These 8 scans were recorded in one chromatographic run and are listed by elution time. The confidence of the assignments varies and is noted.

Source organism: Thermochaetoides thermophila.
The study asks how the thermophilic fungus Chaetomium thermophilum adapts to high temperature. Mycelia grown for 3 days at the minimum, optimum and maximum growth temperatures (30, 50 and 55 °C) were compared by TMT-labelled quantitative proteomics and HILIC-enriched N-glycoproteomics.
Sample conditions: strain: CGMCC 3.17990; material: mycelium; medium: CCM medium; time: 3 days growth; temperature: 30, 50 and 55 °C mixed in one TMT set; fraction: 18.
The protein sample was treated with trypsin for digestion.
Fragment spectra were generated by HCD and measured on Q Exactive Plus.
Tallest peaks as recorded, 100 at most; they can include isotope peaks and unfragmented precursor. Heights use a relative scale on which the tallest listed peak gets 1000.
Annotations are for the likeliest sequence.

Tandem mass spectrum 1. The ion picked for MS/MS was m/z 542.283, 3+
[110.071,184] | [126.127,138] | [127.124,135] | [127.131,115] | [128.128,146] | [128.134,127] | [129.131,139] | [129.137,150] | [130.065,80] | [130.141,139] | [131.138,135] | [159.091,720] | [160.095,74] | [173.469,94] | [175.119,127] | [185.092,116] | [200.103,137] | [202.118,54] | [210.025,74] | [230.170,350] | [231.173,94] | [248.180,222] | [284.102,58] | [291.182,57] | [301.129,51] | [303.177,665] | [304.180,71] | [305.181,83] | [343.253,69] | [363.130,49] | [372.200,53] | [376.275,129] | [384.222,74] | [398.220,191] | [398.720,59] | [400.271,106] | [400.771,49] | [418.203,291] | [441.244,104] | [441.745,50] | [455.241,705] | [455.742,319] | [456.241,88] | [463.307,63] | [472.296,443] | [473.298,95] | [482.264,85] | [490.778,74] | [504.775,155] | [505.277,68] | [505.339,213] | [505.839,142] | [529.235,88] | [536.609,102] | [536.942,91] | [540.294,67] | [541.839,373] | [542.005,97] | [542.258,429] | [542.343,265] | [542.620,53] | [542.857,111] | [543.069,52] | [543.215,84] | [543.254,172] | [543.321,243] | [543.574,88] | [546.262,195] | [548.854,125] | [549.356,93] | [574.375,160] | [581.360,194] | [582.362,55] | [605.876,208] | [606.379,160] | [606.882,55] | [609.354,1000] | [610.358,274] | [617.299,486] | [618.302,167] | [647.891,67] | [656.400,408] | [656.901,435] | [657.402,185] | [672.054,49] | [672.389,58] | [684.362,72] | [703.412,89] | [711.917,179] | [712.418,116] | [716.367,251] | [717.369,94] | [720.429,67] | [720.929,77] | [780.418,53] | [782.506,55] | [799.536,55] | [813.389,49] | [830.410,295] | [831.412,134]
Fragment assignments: 110.071 imm. H; 126.127 reporter; 127.124 reporter; 127.131 reporter; 128.128 reporter; 128.134 reporter; 129.131 reporter; 129.137 reporter; 130.141 reporter; 131.138 reporter; 159.091 imm. W; 160.095 imm. W+i; 175.119 y1; 200.103 internal AQ; 230.170 intact tag; 231.173 intact tag+i; 301.129 internal WN; 303.177 y3; 304.180 y3+i; 305.181 b3^2; 343.253 b1; 398.220 b4^2; 398.720 b4^2+i; 418.203 y4; 455.241 b5^2; 455.742 b5^2+i; 456.241 b5^2+2i; 472.296 b2; 473.298 b2+i; 504.775 b6^2; 505.277 b6^2+i; 529.235 y5-NH3; 536.609 p-NH3^3; 536.942 p-NH3^3+i; 540.294 b7^2; 546.262 y5; 581.360 a3; 582.362 a3+i; 609.354 b3; 610.358 b3+i; 617.299 y6; 618.302 y6+i; 716.367 y7; 717.369 y7+i; 813.389 y8-NH3; 830.410 y8; 831.412 y8+i
Leading candidate: (+229.16)-IEHWNVAQN(+0.98)AGR
Confidence: 99%

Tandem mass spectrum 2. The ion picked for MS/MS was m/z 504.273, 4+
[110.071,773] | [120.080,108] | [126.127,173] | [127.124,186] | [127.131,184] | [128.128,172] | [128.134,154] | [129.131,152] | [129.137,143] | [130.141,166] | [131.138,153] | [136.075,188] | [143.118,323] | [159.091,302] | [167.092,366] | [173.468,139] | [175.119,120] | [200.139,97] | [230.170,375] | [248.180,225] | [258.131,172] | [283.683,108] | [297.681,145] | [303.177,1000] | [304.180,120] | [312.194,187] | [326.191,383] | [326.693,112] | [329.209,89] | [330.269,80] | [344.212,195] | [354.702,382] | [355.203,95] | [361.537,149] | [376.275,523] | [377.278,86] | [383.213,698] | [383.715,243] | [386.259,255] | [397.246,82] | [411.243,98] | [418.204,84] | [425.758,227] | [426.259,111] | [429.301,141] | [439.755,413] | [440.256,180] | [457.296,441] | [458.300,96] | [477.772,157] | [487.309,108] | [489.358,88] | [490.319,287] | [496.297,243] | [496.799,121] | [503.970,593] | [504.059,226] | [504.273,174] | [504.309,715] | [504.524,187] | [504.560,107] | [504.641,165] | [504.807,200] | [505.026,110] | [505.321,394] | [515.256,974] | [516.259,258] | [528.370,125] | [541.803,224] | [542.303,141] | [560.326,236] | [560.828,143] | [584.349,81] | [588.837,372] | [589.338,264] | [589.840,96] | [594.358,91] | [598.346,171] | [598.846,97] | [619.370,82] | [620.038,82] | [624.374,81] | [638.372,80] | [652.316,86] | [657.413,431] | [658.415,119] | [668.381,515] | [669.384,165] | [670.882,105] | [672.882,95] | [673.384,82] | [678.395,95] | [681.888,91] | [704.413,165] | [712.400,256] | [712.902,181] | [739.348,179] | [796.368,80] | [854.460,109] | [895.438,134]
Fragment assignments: 110.071 imm. H; 126.127 reporter; 127.124 reporter; 127.131 reporter; 128.128 reporter; 128.134 reporter; 129.131 reporter; 129.137 reporter; 130.141 reporter; 131.138 reporter; 175.119 y1; 230.170 intact tag; 258.131 y4^2; 303.177 y2; 304.180 y2+i; 326.191 b3^2; 326.693 b3^2+i; 344.212 b1; 383.213 b4^2; 383.715 b4^2+i; 418.204 y3; 429.301 a2; 439.755 b5^2; 440.256 b5^2+i; 457.296 b2; 458.300 b2+i; 496.297 b6^2; 496.799 b6^2+i; 504.273 p^4; 504.524 p^4+i; 515.256 y4; 516.259 y4+i; 560.326 b7^2; 560.828 b7^2+i; 588.837 b8^2; 589.338 b8^2+i; 589.840 b8^2+2i; 638.372 b9^2; 652.316 y5; 672.882 b10-H2O^2; 673.384 b10-H2O^2+i; 681.888 b10^2; 739.348 y6; 895.438 y8
Leading candidate: (+229.16)-NIH(+57.02)NILQGVSHPDQR
Confidence: 65%

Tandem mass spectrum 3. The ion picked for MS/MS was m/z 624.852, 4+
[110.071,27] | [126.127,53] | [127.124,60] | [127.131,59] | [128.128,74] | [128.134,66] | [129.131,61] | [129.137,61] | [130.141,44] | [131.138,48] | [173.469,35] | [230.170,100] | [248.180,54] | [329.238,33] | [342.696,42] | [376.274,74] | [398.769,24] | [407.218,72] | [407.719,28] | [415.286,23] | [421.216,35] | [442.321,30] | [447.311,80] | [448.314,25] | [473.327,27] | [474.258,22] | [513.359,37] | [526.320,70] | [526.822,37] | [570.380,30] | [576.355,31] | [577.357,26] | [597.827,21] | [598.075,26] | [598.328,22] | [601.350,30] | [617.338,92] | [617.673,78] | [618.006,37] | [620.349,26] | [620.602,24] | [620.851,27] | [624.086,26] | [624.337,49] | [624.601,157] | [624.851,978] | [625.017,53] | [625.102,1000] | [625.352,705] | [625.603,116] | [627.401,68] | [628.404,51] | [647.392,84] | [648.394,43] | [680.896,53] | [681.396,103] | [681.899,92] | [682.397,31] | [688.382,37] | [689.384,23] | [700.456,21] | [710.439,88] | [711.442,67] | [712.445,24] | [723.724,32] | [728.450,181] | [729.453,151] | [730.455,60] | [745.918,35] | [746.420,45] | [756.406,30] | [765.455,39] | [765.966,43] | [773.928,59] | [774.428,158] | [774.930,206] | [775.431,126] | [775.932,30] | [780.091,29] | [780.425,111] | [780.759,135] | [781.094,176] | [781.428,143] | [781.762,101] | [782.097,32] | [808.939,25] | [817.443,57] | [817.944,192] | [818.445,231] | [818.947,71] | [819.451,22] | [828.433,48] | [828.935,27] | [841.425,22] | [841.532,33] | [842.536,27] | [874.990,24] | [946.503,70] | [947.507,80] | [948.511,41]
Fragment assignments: 126.127 reporter; 127.124 reporter; 127.131 reporter; 128.128 reporter; 128.134 reporter; 129.131 reporter; 129.137 reporter; 130.141 reporter; 131.138 reporter; 230.170 intact tag; 329.238 b1; 376.274 y1; 442.321 b2; 447.311 y2; 448.314 y2+i; 513.359 b3; 570.380 b4; 576.355 y3; 620.349 p-H2O^4; 620.602 p-H2O^4+i; 620.851 p-H2O^4+2i; 624.851 p^4; 625.102 p^4+i; 625.352 p^4+2i; 625.603 p^4+3i; 627.401 b5; 628.404 b5+i; 647.392 y4; 648.394 y4+i; 680.896 y9^2; 700.456 a6; 710.439 b6-H2O; 711.442 b6-H2O+i; 712.445 b6-H2O+2i; 728.450 b6; 729.453 b6+i; 730.455 b6+2i; 756.406 y10^2; 828.433 y12^2; 828.935 y12^2+i; 841.532 b7; 842.536 b7+i; 946.503 y7; 947.507 y7+i; 948.511 y7+2i
Leading candidate: (+229.16)-VLAGGTLSGEGK(+229.16)PSDAEAK(+229.16) with a sodium ion in place of a proton (+21.982 Da) (unlocalised)
Confidence: 90%

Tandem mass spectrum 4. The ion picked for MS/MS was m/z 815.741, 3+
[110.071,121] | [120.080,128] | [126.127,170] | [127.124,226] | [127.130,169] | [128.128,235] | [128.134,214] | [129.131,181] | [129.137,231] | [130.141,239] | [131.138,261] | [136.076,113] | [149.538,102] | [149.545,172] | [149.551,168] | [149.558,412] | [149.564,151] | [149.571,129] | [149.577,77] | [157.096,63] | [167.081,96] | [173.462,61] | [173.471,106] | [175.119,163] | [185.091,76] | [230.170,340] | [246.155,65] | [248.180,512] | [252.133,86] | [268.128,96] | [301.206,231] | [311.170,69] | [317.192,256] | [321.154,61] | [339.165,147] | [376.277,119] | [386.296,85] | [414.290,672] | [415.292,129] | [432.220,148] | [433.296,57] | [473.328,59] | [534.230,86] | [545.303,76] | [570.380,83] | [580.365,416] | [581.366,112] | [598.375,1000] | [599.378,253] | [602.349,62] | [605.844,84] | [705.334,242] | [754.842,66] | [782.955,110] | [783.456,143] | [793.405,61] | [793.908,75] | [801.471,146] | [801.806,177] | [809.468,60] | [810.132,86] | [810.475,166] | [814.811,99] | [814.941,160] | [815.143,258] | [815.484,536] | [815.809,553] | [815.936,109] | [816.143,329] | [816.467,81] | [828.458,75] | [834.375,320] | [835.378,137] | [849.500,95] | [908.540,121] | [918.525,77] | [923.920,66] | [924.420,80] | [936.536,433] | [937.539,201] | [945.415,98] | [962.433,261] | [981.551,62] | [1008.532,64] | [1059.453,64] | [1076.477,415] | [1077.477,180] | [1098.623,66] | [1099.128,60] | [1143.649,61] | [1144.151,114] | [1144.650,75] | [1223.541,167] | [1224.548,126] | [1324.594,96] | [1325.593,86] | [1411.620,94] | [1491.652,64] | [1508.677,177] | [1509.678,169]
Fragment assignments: 120.080 imm. F; 126.127 reporter; 127.124 reporter; 127.130 reporter; 128.128 reporter; 128.134 reporter; 129.131 reporter; 129.137 reporter; 130.141 reporter; 131.138 reporter; 157.096 internal PS-CO; 167.081 internal PS-H2O; 175.119 y1; 185.091 internal PS; 230.170 intact tag; 246.155 y2; 252.133 internal PPG; 301.206 b1; 317.192 y3; 339.165 internal SPPG; 386.296 a2; 414.290 b2; 415.292 b2+i; 432.220 y4; 545.303 y5; 570.380 a4; 580.365 b4-H2O; 581.366 b4-H2O+i; 598.375 b4; 599.378 b4+i; 705.334 y6; 754.842 y13^2; 834.375 y7; 835.378 y7+i; 849.500 b7; 908.540 a8; 918.525 b8-H2O; 923.920 y17^2; 924.420 y17^2+i; 936.536 b8; 937.539 b8+i; 945.415 y8-NH3; 962.433 y8; 1059.453 y9-NH3; 1076.477 y9; 1077.477 y9+i; 1223.541 y10; 1224.548 y10+i; 1324.594 y11; 1325.593 y11+i; 1411.620 y12; 1491.652 y13-NH3; 1508.677 y13; 1509.678 y13+i
Leading candidate: (+229.16)-AIPSPPGSPSTFNQEC(+57.02)IDAAR with an M+1 precursor
Confidence: 99%

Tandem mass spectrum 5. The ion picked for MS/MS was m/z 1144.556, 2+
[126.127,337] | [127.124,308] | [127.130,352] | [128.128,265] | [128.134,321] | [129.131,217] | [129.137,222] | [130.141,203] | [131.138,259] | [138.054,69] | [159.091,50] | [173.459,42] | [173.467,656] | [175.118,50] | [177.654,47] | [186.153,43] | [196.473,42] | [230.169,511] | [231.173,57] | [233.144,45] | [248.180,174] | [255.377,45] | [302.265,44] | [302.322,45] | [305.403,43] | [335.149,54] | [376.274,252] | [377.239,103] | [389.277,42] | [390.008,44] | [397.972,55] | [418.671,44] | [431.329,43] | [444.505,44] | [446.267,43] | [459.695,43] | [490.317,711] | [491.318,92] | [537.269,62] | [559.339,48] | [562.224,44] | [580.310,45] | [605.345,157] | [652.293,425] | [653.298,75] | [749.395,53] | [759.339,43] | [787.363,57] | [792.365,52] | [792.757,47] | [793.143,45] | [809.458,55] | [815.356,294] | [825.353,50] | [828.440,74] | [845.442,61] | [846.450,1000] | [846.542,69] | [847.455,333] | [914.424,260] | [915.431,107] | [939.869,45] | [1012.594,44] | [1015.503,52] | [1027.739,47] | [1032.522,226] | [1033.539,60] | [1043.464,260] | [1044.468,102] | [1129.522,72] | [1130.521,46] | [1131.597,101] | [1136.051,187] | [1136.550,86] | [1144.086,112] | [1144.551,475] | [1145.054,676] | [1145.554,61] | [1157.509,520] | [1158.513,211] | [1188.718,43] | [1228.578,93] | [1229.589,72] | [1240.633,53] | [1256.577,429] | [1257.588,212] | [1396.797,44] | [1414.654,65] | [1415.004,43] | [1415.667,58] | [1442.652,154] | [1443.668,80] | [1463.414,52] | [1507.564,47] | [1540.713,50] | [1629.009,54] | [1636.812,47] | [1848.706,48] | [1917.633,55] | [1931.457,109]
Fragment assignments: 126.127 reporter; 127.124 reporter; 127.130 reporter; 128.128 reporter; 128.134 reporter; 129.131 reporter; 129.137 reporter; 130.141 reporter; 131.138 reporter; 159.091 imm. W; 230.169 intact tag; 231.173 intact tag+i; 376.274 y1; 377.239 b1; 490.317 y2; 491.318 y2+i; 537.269 b2; 605.345 y3; 652.293 b3; 653.298 b3+i; 749.395 y5; 787.363 a4; 815.356 b4; 828.440 y6-H2O; 846.450 y6; 847.455 y6+i; 914.424 b5; 915.431 b5+i; 1015.503 y7-NH3; 1032.522 y7; 1043.464 b6; 1044.468 b6+i; 1131.597 y8; 1144.551 p^2; 1145.054 p^2+i; 1145.554 p^2+2i; 1157.509 b7; 1158.513 b7+i; 1228.578 a8; 1229.589 a8+i; 1256.577 b8; 1257.588 b8+i; 1414.654 a9; 1415.667 a9+i; 1442.652 b9; 1636.812 y12
Leading candidate: (+229.16)-FC(+57.02)DYVENVWPGSN(+0.98)NK(+229.16)
Confidence: 99%

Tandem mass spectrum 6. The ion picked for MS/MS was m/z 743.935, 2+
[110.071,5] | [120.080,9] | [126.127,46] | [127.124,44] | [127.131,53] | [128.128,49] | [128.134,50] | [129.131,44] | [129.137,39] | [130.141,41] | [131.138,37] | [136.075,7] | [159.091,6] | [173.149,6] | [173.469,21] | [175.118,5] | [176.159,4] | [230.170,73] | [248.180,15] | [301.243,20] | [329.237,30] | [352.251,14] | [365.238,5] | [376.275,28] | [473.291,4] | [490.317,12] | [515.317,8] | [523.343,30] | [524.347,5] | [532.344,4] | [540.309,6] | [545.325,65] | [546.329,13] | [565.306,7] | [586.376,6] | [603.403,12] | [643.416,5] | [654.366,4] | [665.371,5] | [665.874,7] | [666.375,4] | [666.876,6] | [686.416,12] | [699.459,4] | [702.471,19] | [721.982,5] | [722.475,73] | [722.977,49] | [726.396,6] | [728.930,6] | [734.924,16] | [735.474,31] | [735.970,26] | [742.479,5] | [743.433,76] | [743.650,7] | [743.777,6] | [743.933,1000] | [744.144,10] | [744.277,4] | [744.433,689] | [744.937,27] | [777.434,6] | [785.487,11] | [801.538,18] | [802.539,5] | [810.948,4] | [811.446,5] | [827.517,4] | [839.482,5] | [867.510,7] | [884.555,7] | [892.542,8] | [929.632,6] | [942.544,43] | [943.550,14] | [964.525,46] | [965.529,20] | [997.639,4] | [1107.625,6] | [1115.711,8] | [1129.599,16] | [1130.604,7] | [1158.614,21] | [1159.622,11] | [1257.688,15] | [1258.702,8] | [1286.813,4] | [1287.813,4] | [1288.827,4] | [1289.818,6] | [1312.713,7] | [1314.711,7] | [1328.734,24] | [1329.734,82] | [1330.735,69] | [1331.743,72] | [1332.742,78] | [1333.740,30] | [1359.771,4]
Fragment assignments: 120.080 imm. F; 126.127 reporter; 127.124 reporter; 127.131 reporter; 128.128 reporter; 128.134 reporter; 129.131 reporter; 129.137 reporter; 130.141 reporter; 131.138 reporter; 230.170 intact tag; 301.243 a1; 329.237 b1; 376.275 y1; 473.291 b3; 523.343 y2; 524.347 y2+i; 586.376 b4; 699.459 b5; 734.924 p-H2O^2; 743.933 p^2; 744.433 p^2+i; 744.937 p^2+2i; 827.517 b6; 964.525 b7; 965.529 b7+i
Leading candidate: (+229.16)-VGSLLQDFK(+229.16), carrying a sodium ion in place of a proton (+21.982 Da) at an undetermined site
Confidence: 90%

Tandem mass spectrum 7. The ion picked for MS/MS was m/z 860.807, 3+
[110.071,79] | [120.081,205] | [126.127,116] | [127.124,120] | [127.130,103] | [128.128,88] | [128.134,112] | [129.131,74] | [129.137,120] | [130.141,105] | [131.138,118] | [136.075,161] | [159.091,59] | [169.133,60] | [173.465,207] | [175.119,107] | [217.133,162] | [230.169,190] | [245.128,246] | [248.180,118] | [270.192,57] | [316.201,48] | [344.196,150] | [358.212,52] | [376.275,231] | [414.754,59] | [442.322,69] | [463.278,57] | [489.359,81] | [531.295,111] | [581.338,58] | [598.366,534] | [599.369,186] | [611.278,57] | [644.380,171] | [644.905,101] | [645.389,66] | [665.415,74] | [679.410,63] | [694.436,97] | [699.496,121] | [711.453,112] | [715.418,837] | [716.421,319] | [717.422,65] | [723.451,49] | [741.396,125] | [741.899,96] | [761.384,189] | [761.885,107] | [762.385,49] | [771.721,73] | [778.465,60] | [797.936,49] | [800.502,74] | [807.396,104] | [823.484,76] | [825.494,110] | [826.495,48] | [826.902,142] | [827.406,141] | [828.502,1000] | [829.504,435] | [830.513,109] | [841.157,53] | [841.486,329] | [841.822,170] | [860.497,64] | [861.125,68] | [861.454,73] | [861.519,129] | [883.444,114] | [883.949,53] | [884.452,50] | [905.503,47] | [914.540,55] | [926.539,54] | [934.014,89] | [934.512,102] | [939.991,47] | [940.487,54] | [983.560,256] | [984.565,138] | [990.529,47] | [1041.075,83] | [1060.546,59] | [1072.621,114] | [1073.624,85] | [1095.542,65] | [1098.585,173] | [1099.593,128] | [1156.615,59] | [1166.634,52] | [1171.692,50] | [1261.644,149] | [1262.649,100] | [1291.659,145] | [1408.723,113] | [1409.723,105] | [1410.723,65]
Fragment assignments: 120.081 imm. F; 126.127 reporter; 127.124 reporter; 127.130 reporter; 128.128 reporter; 128.134 reporter; 129.131 reporter; 129.137 reporter; 130.141 reporter; 131.138 reporter; 136.075 imm. Y; 175.119 y1; 217.133 internal PF-CO; 230.169 intact tag; 245.128 internal PF; 344.196 internal PFV; 358.212 internal IPF; 531.295 b3; 581.338 y6-NH3; 598.366 y6; 599.369 y6+i; 644.380 b4; 645.389 b4+i; 711.453 y7; 715.418 b5; 716.421 b5+i; 717.422 b5+2i; 800.502 a6; 825.494 y8; 826.495 y8+i; 828.502 b6; 829.504 b6+i; 830.513 b6+2i; 926.539 y9; 983.560 y10; 984.565 y10+i; 1072.621 b8; 1073.624 b8+i; 1098.585 y11; 1099.593 y11+i; 1171.692 b9; 1261.644 y12; 1262.649 y12+i; 1408.723 y13; 1409.723 y13+i; 1410.723 y13+2i
Leading candidate: (+229.16)-ATEIAIPFVFYDGTNIPGGIVR with an M+1 precursor
Confidence: 99%

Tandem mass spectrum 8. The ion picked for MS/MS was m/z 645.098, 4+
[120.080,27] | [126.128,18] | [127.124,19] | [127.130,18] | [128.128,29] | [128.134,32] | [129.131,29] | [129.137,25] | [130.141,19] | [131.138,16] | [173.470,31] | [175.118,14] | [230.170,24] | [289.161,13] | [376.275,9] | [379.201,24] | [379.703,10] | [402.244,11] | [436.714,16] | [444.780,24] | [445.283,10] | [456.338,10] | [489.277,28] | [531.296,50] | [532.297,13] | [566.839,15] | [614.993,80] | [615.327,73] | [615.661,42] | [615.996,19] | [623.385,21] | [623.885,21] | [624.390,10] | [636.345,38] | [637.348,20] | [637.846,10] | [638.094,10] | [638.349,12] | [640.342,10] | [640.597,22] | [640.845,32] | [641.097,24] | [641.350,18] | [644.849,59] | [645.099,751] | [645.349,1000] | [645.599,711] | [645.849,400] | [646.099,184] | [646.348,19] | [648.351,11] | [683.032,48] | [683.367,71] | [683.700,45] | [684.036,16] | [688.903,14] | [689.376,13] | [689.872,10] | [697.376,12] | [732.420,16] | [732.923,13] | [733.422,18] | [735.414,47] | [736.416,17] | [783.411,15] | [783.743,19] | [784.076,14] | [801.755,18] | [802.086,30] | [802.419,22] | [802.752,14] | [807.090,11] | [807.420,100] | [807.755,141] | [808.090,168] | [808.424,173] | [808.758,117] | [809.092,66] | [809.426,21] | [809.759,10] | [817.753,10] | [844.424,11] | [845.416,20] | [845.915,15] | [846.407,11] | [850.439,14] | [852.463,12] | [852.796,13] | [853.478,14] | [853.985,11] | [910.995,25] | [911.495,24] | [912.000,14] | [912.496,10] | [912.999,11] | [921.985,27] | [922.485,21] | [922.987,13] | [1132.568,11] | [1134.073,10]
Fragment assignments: 120.080 imm. F; 126.128 reporter; 127.124 reporter; 127.130 reporter; 128.128 reporter; 128.134 reporter; 129.131 reporter; 129.137 reporter; 130.141 reporter; 131.138 reporter; 175.118 y1; 230.170 intact tag; 289.161 y3; 402.244 y4; 436.714 y8^2; 444.780 b4^2; 445.283 b4^2+i; 489.277 y5; 531.296 b3; 532.297 b3+i; 566.839 b6^2; 623.385 b7^2; 623.885 b7^2+i; 624.390 b7^2+2i; 636.345 y6; 637.348 y6+i; 638.349 y6+2i; 640.597 p-H2O^4; 640.845 p-NH3^4; 641.097 p-NH3^4+i; 641.350 p-NH3^4+2i; 645.099 p^4; 645.349 p^4+i; 645.599 p^4+2i; 645.849 p^4+3i; 683.032 y16^3; 683.367 y16^3+i; 683.700 y16^3+2i; 684.036 y16^3+3i; 688.903 b8^2; 732.420 b9^2; 732.923 b9^2+i; 733.422 b9^2+2i; 735.414 y7; 736.416 y7+i; 845.416 y15^2; 845.915 y15^2+i; 921.985 b12^2; 922.485 b12^2+i; 922.987 b12^2+2i
Leading candidate: (+229.16)-SVDK(+229.16)PFLMSIEDVFSIGGR with a sodium ion in place of a proton (+21.982 Da) (unlocalised)
Confidence: 90%